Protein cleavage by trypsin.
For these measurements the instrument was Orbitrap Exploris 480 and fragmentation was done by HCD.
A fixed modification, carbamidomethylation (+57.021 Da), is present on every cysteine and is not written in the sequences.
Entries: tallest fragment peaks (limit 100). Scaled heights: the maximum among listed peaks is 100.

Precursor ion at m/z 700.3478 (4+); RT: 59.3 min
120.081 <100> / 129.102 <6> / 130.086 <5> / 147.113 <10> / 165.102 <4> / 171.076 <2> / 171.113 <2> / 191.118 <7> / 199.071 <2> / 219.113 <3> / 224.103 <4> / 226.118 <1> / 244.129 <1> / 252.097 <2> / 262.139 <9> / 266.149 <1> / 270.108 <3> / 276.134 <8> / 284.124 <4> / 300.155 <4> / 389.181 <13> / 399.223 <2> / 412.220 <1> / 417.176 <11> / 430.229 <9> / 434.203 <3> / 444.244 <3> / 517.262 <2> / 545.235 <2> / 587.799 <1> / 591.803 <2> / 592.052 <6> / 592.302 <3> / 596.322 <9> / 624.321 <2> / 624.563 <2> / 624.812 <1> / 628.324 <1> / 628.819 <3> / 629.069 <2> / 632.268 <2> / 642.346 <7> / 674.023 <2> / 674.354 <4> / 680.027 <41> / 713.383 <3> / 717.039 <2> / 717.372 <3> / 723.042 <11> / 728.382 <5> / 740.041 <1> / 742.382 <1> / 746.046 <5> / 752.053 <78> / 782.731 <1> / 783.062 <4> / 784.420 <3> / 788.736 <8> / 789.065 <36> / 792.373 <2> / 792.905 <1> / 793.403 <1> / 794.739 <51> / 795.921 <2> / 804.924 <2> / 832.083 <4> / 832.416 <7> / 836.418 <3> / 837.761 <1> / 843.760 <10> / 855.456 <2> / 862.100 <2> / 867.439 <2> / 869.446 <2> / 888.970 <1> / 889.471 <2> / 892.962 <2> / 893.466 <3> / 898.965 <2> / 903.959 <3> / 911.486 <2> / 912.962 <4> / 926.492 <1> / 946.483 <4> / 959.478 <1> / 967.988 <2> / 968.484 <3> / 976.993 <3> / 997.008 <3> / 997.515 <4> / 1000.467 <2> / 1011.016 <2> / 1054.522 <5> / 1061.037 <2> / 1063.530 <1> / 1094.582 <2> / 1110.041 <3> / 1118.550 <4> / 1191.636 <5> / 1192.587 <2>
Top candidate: [-18.0106]-ESAFQSEPRISESLVRHASTSSPADK 0.45
Annotation: 120.081 [immonium F], 752.053 [y21^3+], 794.739 [y22^3+], 680.027 [y19^3+], 389.181 [a4], 417.176 [b4], 723.042 [y20^3+], 843.760 [y23^3+], 147.113 [y1], 430.229 [y4], 262.139 [y2], 276.134 [internal FQ], 191.118 [internal AF-28], 129.102 [y1-18], 728.382 [y14^2+], 130.086 [y1-17], 284.124 [internal PAD], 968.484 [b17^2+], 434.203 [internal SAFQ], 893.466 [y17^2+ 13C], 219.113 [internal AF], 270.108 [b3], 836.418 [y16^2+], 545.235 [b5], 867.439 [y24^3+], 1000.467 [y10], 792.373 [y8], 199.071 [b2], 892.962 [y17^2+], 632.268 [b6], 252.097 [b3-18], 1011.016 [y19-17^2+], 517.262 [y5], 171.076 [a2], 793.403 [y15^2+ 13C], 628.324 [y12^2+], 959.478 [b17-18^2+], 244.129 [y2-18], 792.905 [y15^2+], 412.220 [y4-18]